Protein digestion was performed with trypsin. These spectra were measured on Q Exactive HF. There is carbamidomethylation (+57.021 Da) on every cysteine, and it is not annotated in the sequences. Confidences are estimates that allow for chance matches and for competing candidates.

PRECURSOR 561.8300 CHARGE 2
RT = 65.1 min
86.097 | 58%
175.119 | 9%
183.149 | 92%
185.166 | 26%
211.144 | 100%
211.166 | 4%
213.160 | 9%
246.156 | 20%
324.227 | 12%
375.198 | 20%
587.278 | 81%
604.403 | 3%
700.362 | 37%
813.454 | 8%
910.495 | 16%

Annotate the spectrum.
y1+	175.119
y2+	246.156
y3+	375.198
y5+	587.278
y6+	700.362
y7+	813.454
y8+	910.495
b2+	213.160
a2+	185.166
int PI-CO	183.149
int PI	211.144
int PII	324.227
L/I immonium	86.097

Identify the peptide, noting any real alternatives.
IVPIIPDEAR [99%]

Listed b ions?
b2.

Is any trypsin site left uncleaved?
No site was missed.

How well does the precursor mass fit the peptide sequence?
Since the calculated m/z is 561.8295, the error works out to +0.9 ppm.